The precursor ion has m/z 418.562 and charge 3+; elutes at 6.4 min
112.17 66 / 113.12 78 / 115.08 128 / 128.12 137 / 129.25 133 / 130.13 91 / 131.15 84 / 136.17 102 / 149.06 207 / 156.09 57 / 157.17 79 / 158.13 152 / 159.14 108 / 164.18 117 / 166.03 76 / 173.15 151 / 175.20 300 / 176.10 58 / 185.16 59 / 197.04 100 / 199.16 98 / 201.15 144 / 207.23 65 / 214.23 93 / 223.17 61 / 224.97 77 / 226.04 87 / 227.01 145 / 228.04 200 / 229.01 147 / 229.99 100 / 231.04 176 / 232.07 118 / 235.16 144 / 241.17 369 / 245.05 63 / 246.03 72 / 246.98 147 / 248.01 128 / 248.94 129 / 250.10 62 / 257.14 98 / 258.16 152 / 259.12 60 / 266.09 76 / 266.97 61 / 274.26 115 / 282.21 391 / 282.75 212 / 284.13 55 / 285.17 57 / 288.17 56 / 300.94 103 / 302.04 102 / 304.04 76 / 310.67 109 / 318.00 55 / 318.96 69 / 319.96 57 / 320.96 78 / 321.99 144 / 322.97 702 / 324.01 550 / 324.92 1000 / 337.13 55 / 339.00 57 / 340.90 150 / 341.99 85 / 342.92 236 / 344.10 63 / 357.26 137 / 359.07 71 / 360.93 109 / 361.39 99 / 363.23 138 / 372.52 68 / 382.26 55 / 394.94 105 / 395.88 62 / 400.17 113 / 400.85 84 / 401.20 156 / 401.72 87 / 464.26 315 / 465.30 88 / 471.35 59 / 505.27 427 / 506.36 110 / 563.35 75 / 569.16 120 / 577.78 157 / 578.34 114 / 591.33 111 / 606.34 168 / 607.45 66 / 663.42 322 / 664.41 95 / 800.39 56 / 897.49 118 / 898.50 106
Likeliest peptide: VTRPHGTSGSVR [99%]
PTMs: none | Molecular formula: C51H88N20O17 | Intensity explained: 29% | Cleavages seen: 9 of 11 | Protein's organism: Apis mellifera | Order not shown by the fragments: S8-S10
Fragment ions:
  157.17 y1-H2O
  158.13 y1-NH3
  173.15 a2
  175.20 y1
  201.15 b2
  257.14 y2-NH3
  274.26 y2
  324.92 b6++
  357.26 b3
  400.85 y8++
  505.27 y5
  506.36 y5 isotope
  563.35 a5
  577.78 y11++
  591.33 b5
  606.34 y6
  607.45 y6 isotope
  663.42 y7
  664.41 y7 isotope
  800.39 y8
  897.49 y9

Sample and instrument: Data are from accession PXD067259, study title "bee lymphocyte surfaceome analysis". Sample source (organism): Apis mellifera. The study maps the cell surface proteome (surfaceome) of honey bee hemocytes to catalogue proteins that mediate immune cell interactions. Hemocytes were shaved with trypsin to release surface peptides, which were analysed by shotgun proteomics alongside transcriptomics. enzyme=trypsin. Acquired on Orbitrap Exploris 240 with HCD. Low-resolution MS/MS; allow 0.5 m/z on fragment masses.